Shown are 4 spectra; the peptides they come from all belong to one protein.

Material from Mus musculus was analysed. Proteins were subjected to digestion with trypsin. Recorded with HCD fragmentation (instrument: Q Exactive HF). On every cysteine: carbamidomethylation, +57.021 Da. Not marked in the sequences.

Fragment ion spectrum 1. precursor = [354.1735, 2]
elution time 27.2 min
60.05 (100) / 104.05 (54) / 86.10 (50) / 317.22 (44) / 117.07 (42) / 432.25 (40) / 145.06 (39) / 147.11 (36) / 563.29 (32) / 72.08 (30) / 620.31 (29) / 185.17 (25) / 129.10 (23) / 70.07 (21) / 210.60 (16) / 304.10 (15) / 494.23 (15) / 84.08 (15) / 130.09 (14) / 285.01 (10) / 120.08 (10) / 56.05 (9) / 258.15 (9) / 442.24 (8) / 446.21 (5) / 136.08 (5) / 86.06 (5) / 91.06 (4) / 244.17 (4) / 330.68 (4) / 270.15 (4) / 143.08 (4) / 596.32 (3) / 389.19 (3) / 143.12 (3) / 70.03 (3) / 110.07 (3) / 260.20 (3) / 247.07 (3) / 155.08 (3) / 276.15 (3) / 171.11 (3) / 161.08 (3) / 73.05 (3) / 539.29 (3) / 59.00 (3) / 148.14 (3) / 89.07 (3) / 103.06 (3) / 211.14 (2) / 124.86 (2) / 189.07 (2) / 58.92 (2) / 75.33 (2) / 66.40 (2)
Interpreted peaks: 60.05 a1 | 104.05 M immonium | 86.10 L/I immonium | 317.22 y3 | 117.07 a2 | 432.25 y4 | 145.06 b2 | 147.11 y1 | 563.29 y5 | 620.31 y6 | 129.10 y1-H2O | 304.10 int GMD | 84.08 K-NH3 immonium | 130.09 y1-NH3 | 143.12 int GL-CO | 260.20 y2 | 247.07 int MD | 171.11 int GL | 161.08 int GM-CO | 189.07 int GM
Call: SGMDGLK
Reliability: confident, 99%

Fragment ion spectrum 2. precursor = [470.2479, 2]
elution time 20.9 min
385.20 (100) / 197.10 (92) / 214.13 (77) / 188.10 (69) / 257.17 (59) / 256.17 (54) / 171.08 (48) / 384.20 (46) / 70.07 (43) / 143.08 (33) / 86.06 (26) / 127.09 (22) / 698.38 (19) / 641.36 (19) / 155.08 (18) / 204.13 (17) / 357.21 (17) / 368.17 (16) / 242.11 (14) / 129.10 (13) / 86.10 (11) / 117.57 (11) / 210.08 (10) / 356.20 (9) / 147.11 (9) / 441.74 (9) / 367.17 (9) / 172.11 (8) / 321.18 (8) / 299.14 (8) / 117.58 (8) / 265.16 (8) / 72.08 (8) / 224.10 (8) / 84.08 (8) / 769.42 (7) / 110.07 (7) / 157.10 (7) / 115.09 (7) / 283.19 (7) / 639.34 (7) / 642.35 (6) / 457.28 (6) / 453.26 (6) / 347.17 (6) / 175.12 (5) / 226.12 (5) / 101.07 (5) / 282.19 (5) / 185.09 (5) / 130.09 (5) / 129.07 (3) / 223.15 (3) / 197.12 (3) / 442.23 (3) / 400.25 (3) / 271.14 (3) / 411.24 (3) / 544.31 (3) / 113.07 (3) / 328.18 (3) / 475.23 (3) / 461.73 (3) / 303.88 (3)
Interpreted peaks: 171.08 b2 | 70.07 P immonium | 143.08 a2 | 698.38 y8 | 641.36 y7 | 204.13 y2 | 242.11 b3 | 129.10 y1-H2O | 147.11 y1 | 441.74 y10++ | 321.18 y7++ | 299.14 b4 | 72.08 V immonium | 224.10 b3-H2O | 84.08 K-NH3 immonium | 769.42 y9 | 457.28 y5 | 226.12 int AGP | 130.09 y1-NH3 | 400.25 y4 | 271.14 a4 | 544.31 y6 | 461.73 precursor-NH3++
Call: GP(ox)AGPSGPVGK
Reliability: probable, 90%

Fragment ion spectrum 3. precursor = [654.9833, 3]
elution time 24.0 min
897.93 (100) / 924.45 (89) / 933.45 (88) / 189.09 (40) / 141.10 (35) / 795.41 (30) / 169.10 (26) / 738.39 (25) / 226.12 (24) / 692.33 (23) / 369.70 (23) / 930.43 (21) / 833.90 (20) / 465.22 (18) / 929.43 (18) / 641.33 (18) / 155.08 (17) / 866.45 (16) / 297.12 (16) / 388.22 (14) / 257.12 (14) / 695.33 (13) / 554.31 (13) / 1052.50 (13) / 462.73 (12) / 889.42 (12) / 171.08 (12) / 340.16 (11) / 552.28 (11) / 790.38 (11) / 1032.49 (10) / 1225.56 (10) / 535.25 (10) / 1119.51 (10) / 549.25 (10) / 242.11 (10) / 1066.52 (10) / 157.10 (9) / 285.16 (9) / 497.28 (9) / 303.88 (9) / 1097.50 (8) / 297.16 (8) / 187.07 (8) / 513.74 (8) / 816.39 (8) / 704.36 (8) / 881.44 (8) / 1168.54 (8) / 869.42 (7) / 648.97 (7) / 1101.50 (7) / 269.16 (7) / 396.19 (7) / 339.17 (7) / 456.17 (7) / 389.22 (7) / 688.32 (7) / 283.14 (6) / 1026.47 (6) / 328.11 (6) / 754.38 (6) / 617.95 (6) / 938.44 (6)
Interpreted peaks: 897.93 y21++ | 933.45 y22++ | 141.10 a2 | 795.41 y9 | 169.10 b2 | 738.39 y8 | 226.12 b3 | 369.70 y8++ | 833.90 y19++ | 641.33 y7 | 155.08 int GP | 866.45 y10 | 257.12 int GAAG | 554.31 y6 | 889.42 y21-NH3++ | 790.38 y18++ | 1225.56 b15 | 549.25 b13++ | 242.11 int GPS | 497.28 y5 | 1097.50 b13 | 297.16 b4 | 187.07 int GE | 513.74 b12++ | 704.36 y16++ | 1168.54 b14 | 869.42 y20++ | 269.16 a4 | 339.17 int PSGP | 283.14 int GPAG | 1026.47 b12
Call: PAGASGDRGEAGAAGPSGPAGPR
Reliability: confident, 99%

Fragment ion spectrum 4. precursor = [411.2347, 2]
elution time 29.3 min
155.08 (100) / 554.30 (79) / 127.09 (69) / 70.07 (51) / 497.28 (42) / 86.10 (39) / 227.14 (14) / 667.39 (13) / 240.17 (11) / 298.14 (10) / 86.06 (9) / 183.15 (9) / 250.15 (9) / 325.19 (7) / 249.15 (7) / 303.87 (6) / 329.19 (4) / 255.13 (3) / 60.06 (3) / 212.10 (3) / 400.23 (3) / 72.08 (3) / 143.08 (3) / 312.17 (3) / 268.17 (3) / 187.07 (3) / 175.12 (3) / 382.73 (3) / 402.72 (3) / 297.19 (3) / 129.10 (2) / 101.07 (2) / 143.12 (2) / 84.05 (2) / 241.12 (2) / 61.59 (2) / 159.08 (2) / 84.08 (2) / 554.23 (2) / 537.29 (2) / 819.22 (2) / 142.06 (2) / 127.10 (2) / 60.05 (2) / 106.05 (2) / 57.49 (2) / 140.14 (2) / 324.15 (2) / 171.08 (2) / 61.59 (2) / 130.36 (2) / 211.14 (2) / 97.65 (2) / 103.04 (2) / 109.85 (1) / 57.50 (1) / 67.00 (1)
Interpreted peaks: 155.08 b2 | 554.30 y6 | 127.09 a2 | 70.07 P immonium | 497.28 y5 | 86.10 L/I immonium | 667.39 y7 | 240.17 a3 | 183.15 int PI-CO | 250.15 b3-H2O | 325.19 b4 | 249.15 y5++ | 329.19 y3 | 400.23 y4 | 312.17 y3-NH3 | 268.17 b3 | 175.12 y1 | 382.73 y8++ | 402.72 precursor-NH3++ | 297.19 a4 | 537.29 y6-NH3 | 211.14 int PI
Call: GPIGPAGPR
Reliability: confident, 99%

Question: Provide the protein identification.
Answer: Collagen alpha-2(I) chain (Col1a2, Q01149).

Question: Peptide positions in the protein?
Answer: SGMDGLK (189-195), GPIGPAGPR (484-492), PAGASGDRGEAGAAGPSGPAGPR (692-714), GPAGPSGPVGK (1060-1070).

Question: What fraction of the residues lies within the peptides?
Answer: The protein has 1372 residues and they cover 50 of them (4%).